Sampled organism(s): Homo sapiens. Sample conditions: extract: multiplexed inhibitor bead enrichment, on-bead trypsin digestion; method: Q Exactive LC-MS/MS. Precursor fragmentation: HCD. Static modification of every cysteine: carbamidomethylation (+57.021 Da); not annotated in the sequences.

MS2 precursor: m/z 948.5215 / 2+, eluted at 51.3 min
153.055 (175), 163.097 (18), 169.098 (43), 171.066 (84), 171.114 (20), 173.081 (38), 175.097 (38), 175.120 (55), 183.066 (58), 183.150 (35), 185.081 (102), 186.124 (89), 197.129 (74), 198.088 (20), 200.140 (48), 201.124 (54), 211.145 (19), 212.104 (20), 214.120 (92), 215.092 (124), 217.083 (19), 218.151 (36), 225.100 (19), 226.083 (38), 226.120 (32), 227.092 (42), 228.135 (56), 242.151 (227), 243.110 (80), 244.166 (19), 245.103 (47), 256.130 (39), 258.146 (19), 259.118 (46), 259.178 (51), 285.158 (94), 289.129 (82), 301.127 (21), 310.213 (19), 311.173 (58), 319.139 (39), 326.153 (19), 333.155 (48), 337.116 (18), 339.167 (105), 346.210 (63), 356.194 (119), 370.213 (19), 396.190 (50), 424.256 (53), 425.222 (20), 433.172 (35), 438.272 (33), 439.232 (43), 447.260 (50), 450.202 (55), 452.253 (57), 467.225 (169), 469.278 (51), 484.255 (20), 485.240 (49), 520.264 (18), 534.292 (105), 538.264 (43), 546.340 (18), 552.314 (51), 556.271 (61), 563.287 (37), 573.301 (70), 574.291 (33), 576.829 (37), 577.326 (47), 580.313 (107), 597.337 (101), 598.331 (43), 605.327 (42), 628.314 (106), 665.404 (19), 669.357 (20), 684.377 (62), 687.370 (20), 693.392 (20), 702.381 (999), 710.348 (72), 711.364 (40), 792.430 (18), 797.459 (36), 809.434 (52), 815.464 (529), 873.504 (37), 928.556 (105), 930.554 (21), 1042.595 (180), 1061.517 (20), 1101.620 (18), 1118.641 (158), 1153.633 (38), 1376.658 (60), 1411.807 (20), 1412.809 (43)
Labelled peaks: 218.151 y2; 346.210 y4; 447.260 y5; 534.292 y6; 605.327 y7; 702.381 y8; 815.464 y9; 928.556 y10; 1042.595 y11; 1411.807 y15; 200.140 y2-H2O; 201.124 y2-NH3; 684.377 y8-H2O; 797.459 y9-H2O; 1153.633 y12-NH3; 576.829 y12-H2O^2+; 242.151 int. GAL; 256.130 int. PAS; 356.194 int. LQN; 370.213 int. GALQ; 438.272 int. NIIP; 469.278 int. LQNI; 485.240 int. PASTGA; 577.326 y12-H2O^2+ iso1
Matches:
- RDGRGALQNIIPASTGAAK, highly likely, 90%
Calculated monoisotopic mass: 1895.0337 Da; Error: -2.8 ppm; Backbone bonds with an ion: 10 of 18; Protein match: Glyceraldehyde-3-phosphate dehydrogenase (GAPDH, P04406); Protein positions: 197-215